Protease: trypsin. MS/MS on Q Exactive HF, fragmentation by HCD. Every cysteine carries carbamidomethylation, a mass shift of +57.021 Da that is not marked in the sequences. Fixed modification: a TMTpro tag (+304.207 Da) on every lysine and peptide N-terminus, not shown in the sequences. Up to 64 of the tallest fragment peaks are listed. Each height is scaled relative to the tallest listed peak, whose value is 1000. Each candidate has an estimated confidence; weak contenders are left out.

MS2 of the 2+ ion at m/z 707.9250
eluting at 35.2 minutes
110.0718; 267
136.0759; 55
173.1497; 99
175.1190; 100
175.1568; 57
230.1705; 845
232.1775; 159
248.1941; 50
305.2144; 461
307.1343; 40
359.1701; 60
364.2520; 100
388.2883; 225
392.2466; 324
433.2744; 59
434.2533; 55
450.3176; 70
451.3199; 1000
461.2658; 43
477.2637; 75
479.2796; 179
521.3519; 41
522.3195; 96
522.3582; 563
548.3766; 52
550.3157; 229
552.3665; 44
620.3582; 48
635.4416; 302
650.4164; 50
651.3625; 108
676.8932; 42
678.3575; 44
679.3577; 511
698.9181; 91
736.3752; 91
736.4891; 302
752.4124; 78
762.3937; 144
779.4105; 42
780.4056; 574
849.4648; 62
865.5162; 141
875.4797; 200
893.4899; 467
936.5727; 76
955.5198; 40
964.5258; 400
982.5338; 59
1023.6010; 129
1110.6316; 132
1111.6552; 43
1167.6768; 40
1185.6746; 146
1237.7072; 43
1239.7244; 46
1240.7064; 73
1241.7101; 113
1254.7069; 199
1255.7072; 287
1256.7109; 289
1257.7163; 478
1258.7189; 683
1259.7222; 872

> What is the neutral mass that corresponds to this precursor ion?
Result 1413.835 Da; calc: (m/z − 1.00728) × 2.

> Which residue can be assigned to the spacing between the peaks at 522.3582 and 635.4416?
Here the gap is 113.0834, a match for leucine or isoleucine (L/I) with its residue mass of 113.0841.

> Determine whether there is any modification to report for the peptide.
No, nothing to report.

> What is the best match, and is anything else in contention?
SSAETLAK (99%)

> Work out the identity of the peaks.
[(305.2144, "tag ion"), (364.2520, "a1"), (392.2466, "b1"), (433.2744, "y5^2"), (451.3199, "y1"), (461.2658, "b2-H2O"), (479.2796, "b2"), (522.3195, "a3"), (522.3582, "y2"), (550.3157, "b3"), (635.4416, "y3"), (651.3625, "a4"), (679.3577, "b4"), (698.9181, "precursor-H2O^2"), (736.4891, "y4"), (752.4124, "a5"), (762.3937, "b5-H2O"), (780.4056, "b5"), (875.4797, "b6-H2O"), (893.4899, "b6"), (936.5727, "y6"), (964.5258, "b7"), (1023.6010, "y7")]

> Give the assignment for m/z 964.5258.
Assignment for m/z 964.5258: b7, i.e. the first 7 residues (SSAETLA), charge 1+.

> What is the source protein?
Sterol 3-beta-glucosyltransferase UGT80A2 (UGT80A2, Q9M8Z7), residues 584 to 591; number of other genes with the same peptide: 4.

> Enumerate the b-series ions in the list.
b1, b2, b3, b4, b5, b6 and b7.